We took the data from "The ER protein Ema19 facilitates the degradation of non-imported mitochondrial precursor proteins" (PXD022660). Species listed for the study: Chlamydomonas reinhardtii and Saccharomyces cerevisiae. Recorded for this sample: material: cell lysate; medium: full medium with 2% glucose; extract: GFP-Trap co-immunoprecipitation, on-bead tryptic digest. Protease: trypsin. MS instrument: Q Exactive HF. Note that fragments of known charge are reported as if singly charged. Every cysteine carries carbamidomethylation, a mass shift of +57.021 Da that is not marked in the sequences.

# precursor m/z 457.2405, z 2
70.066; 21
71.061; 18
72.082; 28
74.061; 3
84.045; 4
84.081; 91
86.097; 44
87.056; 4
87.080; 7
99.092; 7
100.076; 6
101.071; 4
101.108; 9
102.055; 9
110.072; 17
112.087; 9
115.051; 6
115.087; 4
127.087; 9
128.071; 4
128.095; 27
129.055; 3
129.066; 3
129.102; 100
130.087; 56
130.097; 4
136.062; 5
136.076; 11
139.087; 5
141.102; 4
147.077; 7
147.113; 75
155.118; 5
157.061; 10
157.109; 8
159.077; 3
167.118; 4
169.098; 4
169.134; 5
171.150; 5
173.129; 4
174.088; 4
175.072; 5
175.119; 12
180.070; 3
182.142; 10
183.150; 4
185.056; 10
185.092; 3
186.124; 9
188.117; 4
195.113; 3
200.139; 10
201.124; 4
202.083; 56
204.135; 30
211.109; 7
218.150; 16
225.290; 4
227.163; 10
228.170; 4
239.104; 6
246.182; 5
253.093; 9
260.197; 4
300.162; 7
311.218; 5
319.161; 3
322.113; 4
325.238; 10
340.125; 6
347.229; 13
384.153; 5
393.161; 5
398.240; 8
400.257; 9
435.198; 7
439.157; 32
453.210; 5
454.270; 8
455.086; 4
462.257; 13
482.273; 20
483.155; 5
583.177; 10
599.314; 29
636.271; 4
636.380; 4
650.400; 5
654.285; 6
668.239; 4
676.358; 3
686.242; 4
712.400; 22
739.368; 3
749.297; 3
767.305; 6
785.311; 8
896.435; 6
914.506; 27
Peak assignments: 147.113 y1; 260.197 y2; 347.229 y3; 462.257 y4; 599.314 y5; 300.162 y5 2+; 712.400 y6; 202.083 b2; 654.285 b6; 129.102 y1-H2O; 130.087 y1-NH3; 185.056 b2-NH3; 435.198 b4-NH3; 636.271 b6-H2O; 174.088 a2; 322.113 internal HDS-H2O; 340.125 internal HDS; 453.210 internal IHDS; 84.081 immonium K-NH3; 86.097 immonium L/I; 87.056 immonium N; 101.108 immonium K; 110.072 immonium H
Peptide matches:
- SNIHDSIK - 0.99
Precursor mass error: -0.1 ppm | Source protein: Nuclear segregation protein BFR1 (BFR1, P38934) | Measured neutral mass: 912.466 Da